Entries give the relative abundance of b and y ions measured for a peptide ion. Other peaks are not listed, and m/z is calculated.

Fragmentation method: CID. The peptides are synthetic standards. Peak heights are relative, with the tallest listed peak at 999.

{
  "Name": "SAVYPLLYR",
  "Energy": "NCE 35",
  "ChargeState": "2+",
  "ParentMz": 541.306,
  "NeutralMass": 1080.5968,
  "mz": [923.535, 907.492, 824.466, 744.429, 661.403, 631.345, 564.350, 518.261, 497.790, 462.271, 451.266, 421.208, 412.737, 338.182, 331.205, 282.679, 258.145, 175.119, 159.076],
  "intensity": [240, 30, 739, 50, 999, 30, 20, 60, 130, 270, 40, 340, 160, 80, 80, 10, 260, 40, 40],
  "ion": ["y7", "b8", "y6", "b7", "y5", "b6", "y4", "b5", "y8^2+", "y7^2+", "y3", "b4", "y6^2+", "y2", "y5^2+", "y4^2+", "b3", "y1", "b2"]
}

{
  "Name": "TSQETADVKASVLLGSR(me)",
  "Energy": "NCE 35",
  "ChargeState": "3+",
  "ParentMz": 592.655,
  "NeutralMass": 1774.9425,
  "mz": [1330.769, 1217.601, 1118.532, 1031.500, 960.463, 837.955, 832.368, 816.494, 794.439, 750.899, 745.457, 733.300, 730.409, 722.388, 665.888, 658.425, 618.273, 615.364, 609.304, 579.846, 559.356, 547.236, 522.332, 516.254, 480.735, 472.798, 446.272, 373.232, 333.188, 329.716, 317.146, 280.182, 276.167, 223.640, 189.087],
  "intensity": [10, 30, 20, 10, 20, 90, 130, 90, 759, 50, 70, 130, 659, 819, 380, 100, 50, 120, 100, 110, 569, 60, 619, 70, 20, 90, 599, 10, 999, 20, 20, 30, 70, 10, 80],
  "ion": ["y13", "b12", "b11", "b10", "b9", "y16^2+", "b8", "y8", "y15^2+", "b15^2+", "y7", "b7", "y14^2+", "b14^2+", "y13^2+", "y6", "b6", "y12^2+", "b12^2+", "y11^2+", "y5", "b5", "y10^2+", "b10^2+", "b9^2+", "y9^2+", "y4", "y7^2+", "y3", "y6^2+", "b3", "y5^2+", "y2", "y4^2+", "b2"]
}

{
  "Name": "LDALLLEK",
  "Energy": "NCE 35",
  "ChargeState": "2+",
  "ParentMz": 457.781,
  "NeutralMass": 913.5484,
  "mz": [768.450, 686.445, 615.408, 413.239, 401.239, 343.726, 300.155, 229.118, 147.113],
  "intensity": [50, 999, 190, 10, 10, 20, 70, 310, 30],
  "ion": ["b7", "y6", "y5", "b4", "y7^2+", "y6^2+", "b3", "b2", "y1"]
}

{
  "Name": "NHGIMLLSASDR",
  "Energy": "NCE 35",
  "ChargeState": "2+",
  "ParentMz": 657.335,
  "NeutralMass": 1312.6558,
  "mz": [1139.551, 1062.561, 1005.540, 937.492, 892.456, 866.455, 779.423, 761.415, 666.339, 648.331, 600.314, 553.255, 535.247, 448.215, 422.215, 377.178, 309.131, 290.146, 252.109],
  "intensity": [40, 799, 180, 20, 569, 50, 140, 240, 90, 999, 240, 80, 300, 80, 140, 60, 120, 20, 210],
  "ion": ["b11", "y10", "y9", "b9", "y8", "b8", "b7", "y7", "b6", "y6", "y11^2+", "b5", "y5", "y4", "b4", "y3", "b3", "y2", "b2"]
}

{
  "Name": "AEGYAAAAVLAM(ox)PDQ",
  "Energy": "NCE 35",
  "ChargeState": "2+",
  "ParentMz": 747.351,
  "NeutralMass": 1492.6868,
  "mz": [1347.625, 1135.545, 1073.530, 1002.492, 988.510, 931.455, 917.473, 860.418, 804.389, 789.381, 705.320, 690.313, 634.283, 577.229, 563.246, 506.192, 492.209, 421.172, 359.156, 262.103, 258.108],
  "intensity": [70, 579, 30, 40, 440, 70, 330, 190, 879, 200, 200, 999, 170, 210, 70, 340, 20, 20, 350, 20, 10],
  "ion": ["b14", "b12", "y11", "y10", "b11", "y9", "b10", "y8", "b9", "y7", "b8", "y6", "b7", "y5", "b6", "y4", "b5", "b4", "y3", "y2", "b3"]
}

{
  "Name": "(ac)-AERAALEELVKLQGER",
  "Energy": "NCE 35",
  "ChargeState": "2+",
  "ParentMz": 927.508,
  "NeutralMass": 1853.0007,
  "mz": [1679.896, 1550.854, 1493.832, 1455.817, 1384.779, 1365.774, 1313.742, 1252.690, 1200.658, 1124.595, 1071.616, 1025.526, 942.573, 912.442, 870.984, 840.452, 829.489, 806.462, 783.400, 775.930, 747.420, 730.421, 728.412, 692.893, 683.390, 657.375, 654.357, 602.326, 562.801, 541.273, 536.311, 513.267, 489.242, 471.790, 470.236, 399.199, 361.183],
  "intensity": [300, 20, 40, 310, 190, 80, 200, 280, 280, 460, 529, 240, 370, 340, 60, 40, 200, 999, 450, 10, 40, 280, 30, 30, 80, 20, 140, 200, 10, 100, 10, 40, 90, 50, 40, 160, 40],
  "ion": ["b15", "b14", "b13", "y13", "y12", "b12", "y11", "b11", "y10", "b10", "y9", "b9", "y8", "b8", "y15^2+", "b15^2+", "y7", "y14^2+", "b7", "b14^2+", "b13^2+", "y6", "y13^2+", "y12^2+", "b12^2+", "y11^2+", "b6", "y5", "b10^2+", "b5", "y9^2+", "b9^2+", "y4", "y8^2+", "b4", "b3", "y3"]
}

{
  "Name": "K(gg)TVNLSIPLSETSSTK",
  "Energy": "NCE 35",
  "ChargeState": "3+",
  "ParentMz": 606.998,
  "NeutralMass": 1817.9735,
  "mz": [949.484, 870.504, 852.431, 836.941, 757.420, 742.901, 739.347, 738.401, 699.385, 670.388, 652.315, 648.862, 631.846, 584.340, 575.304, 557.304, 540.824, 531.787, 523.272, 484.282, 475.245, 435.756, 426.719, 422.225, 379.214, 370.177, 335.193],
  "intensity": [430, 430, 40, 10, 90, 30, 220, 10, 70, 20, 50, 10, 10, 40, 40, 10, 40, 60, 30, 20, 999, 90, 140, 90, 20, 60, 30],
  "ion": ["y9", "b7", "y8", "b15^2+", "b6", "b13^2+", "y7", "y14^2+", "b12^2+", "b5", "y6", "b11^2+", "y12^2+", "b10^2+", "y11^2+", "b4", "b9^2+", "y10^2+", "y5", "b8^2+", "y9^2+", "b7^2+", "y8^2+", "y4", "b6^2+", "y7^2+", "y3"]
}

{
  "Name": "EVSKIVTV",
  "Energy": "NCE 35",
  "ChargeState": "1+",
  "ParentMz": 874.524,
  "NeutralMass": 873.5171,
  "mz": [757.445, 745.482, 656.398, 646.413, 559.381, 557.329, 444.245, 316.150],
  "intensity": [599, 30, 999, 130, 70, 490, 180, 20],
  "ion": ["b7", "y7", "b6", "y6", "y5", "b5", "b4", "b3"]
}

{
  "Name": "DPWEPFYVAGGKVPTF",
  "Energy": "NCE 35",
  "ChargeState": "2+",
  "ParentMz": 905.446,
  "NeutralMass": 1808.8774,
  "mz": [1597.805, 1446.705, 1411.726, 1347.637, 1282.683, 1219.542, 1185.630, 1162.520, 1105.499, 1038.562, 1034.462, 935.393, 875.499, 847.932, 822.906, 799.406, 776.430, 772.330, 723.856, 706.366, 705.393, 648.372, 641.845, 591.350, 528.209, 463.255, 399.166, 364.187, 267.134],
  "intensity": [10, 999, 100, 120, 849, 50, 20, 60, 190, 80, 250, 110, 130, 60, 110, 150, 270, 90, 90, 70, 190, 50, 60, 30, 330, 70, 100, 430, 20],
  "ion": ["y14", "b13", "y13", "b12", "y12", "b11", "y11", "b10", "b9", "y10", "b8", "b7", "y9", "y15^2+", "b15^2+", "y14^2+", "y8", "b6", "b13^2+", "y13^2+", "y7", "y6", "y12^2+", "y5", "b4", "y4", "b3", "y3", "y2"]
}